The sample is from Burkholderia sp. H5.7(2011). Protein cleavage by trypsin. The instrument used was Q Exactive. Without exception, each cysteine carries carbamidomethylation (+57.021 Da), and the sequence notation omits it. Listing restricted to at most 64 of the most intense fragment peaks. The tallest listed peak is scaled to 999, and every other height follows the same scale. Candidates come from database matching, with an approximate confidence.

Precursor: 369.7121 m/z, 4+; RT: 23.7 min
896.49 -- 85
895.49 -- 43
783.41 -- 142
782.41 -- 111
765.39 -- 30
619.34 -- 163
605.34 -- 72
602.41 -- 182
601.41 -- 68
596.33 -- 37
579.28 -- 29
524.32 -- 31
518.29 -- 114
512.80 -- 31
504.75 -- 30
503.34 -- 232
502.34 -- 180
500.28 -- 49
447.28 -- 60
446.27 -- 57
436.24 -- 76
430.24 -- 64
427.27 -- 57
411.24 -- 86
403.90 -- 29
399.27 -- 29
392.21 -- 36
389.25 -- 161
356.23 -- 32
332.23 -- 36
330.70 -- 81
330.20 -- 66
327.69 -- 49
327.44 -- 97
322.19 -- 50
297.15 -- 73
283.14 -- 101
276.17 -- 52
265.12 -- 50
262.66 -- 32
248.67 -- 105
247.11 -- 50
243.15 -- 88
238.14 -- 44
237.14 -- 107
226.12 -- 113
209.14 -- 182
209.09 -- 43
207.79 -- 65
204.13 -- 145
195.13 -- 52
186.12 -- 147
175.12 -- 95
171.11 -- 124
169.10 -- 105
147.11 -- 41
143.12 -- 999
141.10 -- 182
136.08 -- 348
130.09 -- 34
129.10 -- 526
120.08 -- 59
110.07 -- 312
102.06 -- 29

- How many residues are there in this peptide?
  Residue count: 14.

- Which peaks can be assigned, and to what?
  147.11 is y1, 204.13 is y2, 332.23 is y3, 389.25 is y4, 195.13 is y4++, 518.29 is y5, 619.34 is y6, 782.41 is y7, 895.49 is y8, 171.11 is b2, 129.10 is y1-H2O, 130.09 is y1-NH3, 186.12 is y2-H2O, 500.28 is y5-H2O, 596.33 is y11-NH3++, 143.12 is a2, 243.15 is GKG internal, 283.14 is PAN internal, 356.23 is NKI internal, 411.24 is PANK internal, 427.27 is ANKI internal, 524.32 is PANKI internal, 102.06 is immonium E, 136.08 is immonium Y

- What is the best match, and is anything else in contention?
  GIPANKIYTEGKGK
Estimated probability: 99%
Also possible: none close

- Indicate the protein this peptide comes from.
  Uncharacterized protein (WI38_05870, A0A103CX50, Burkholderia ubonensis), residues 167 to 180; the same sequence is also encoded elsewhere (other genes: 3).